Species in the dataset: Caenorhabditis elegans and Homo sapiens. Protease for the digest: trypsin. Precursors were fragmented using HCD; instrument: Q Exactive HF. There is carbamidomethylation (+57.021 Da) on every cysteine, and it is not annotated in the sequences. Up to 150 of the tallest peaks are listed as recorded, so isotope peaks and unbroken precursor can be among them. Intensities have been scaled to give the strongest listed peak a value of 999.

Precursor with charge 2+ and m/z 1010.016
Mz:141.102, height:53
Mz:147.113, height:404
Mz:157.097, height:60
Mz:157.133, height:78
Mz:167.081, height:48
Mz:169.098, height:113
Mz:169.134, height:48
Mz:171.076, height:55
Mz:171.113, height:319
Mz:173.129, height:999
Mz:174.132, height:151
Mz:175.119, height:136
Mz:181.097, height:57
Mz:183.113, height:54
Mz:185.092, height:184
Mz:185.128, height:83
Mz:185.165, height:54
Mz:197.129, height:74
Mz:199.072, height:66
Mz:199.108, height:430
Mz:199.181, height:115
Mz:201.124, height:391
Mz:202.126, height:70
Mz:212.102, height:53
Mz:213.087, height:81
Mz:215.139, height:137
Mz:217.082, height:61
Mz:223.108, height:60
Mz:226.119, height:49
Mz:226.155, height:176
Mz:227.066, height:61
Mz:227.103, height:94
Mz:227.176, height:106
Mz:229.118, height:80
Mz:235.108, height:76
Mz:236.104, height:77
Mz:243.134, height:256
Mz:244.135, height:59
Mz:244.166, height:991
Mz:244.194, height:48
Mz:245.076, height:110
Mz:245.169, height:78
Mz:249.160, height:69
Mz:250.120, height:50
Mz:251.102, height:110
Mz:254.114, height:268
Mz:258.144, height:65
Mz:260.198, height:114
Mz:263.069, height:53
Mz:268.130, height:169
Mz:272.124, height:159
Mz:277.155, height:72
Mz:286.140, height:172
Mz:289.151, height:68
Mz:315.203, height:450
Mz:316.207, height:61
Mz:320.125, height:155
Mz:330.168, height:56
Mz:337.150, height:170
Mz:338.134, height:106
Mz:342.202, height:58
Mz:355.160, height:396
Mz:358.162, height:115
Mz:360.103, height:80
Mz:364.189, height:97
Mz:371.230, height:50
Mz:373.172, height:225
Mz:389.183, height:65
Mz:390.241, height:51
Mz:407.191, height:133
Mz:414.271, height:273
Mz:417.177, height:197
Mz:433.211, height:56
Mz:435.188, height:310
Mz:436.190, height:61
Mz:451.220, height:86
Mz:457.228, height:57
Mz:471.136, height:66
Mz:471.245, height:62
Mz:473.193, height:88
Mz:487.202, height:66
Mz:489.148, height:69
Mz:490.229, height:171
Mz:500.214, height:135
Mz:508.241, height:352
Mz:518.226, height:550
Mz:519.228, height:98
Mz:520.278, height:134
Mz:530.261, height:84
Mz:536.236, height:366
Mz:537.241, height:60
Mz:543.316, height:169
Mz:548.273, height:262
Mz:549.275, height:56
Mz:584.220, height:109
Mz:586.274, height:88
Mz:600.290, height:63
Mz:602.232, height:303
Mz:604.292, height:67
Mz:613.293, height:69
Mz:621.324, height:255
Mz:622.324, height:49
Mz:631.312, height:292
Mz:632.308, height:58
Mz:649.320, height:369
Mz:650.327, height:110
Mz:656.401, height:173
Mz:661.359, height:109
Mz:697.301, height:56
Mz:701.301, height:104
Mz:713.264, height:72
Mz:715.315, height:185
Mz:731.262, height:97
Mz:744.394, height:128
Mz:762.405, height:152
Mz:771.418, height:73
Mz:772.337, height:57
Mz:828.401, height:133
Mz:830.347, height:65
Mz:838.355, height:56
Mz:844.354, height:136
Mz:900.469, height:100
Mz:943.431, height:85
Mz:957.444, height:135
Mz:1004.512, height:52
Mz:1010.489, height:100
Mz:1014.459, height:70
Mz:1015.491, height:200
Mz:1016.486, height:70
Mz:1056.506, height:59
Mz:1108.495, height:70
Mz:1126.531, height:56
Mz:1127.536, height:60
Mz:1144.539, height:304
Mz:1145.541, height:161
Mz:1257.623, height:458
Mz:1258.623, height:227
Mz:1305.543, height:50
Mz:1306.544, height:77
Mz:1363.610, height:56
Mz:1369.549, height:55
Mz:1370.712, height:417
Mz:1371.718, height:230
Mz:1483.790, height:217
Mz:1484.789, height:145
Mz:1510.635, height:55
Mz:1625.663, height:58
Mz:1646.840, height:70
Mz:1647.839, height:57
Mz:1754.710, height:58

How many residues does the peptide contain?
Length: 18 residues.

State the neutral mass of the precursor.
Result 2018.017 Da; calc: (m/z − 1.00728) × 2.

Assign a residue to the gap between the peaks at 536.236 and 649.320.
Observed 113.084, residue mass 113.084, matched to leucine or isoleucine (L/I).

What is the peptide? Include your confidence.
TPSSYIILEDEDLEVAPK (secure)

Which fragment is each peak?
244.166  y2
518.226  b5-H2O
1257.623  y11
315.203  y3
199.108  b2
1370.712  y12
147.113  y1
355.160  b4-H2O
201.124  int. DL-CO
649.320  b6
536.236  b5
508.241  a5
171.113  a2
435.188  int. PSSY
1144.539  y10
631.312  b6-H2O
414.271  y4
254.114  int. PSS-H2O
548.273  int. PSSYI
243.134  int. LE
621.324  a6
1371.718  y12 M+1
1258.623  y11 M+1
373.172  b4
1483.790  y13
1015.491  y9
185.092  int. PS
226.155  y2-H2O
656.401  y6
286.140  b3
543.316  y5
268.130  b3-H2O
1145.541  y10 M+1
272.124  int. PSS
320.125  int. SSY-H2O
762.405  b7
1484.789  y13 M+1
215.139  int. LE-CO
744.394  b7-H2O
199.181  int. II-CO
358.162  int. LED
169.098  int. AP
650.327  b6 M+1
251.102  int. SY
245.076  int. ED
661.359  int. PSSYII
338.134  int. SSY
227.176  int. II
900.469  y8
519.228  b5-H2O M+1
364.189  int. SYI
451.220  int. SSYI
360.103  int. DED
229.118  int. DL
245.169  y2 M+1
277.155  int. YI
1016.486  y9 M+1
202.126  int. DL-CO M+1
1646.840  y14
249.160  int. YI-CO
489.148  int. EDED
487.202  int. LEDE
258.144  a3
471.245  int. ILED
436.190  int. PSSY M+1
227.066  int. ED-H2O
316.207  y3 M+1
217.082  int. ED-CO
223.108  int. SY-CO
157.097  int. PS-CO
537.241  b5 M+1
1127.536  y10-H2O M+1
244.135  int. LE M+1
342.202  int. LEV
181.097  b2-H2O
1647.839  y14 M+1
457.228  int. DLEV
1126.531  y10-H2O
549.275  int. PSSYI M+1
141.102  int. AP-CO
390.241  int. YII
622.324  a6 M+1
167.081  int. PS-H2O

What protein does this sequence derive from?
ABC-type antigen peptide transporter (haf-4, Q9TZD9, Caenorhabditis elegans), residues 145 to 162.

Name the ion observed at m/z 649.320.
m/z 649.320 is due to b6, that is, the first 6 residues (TPSSYI), charge 1+.

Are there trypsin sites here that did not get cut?
No, none.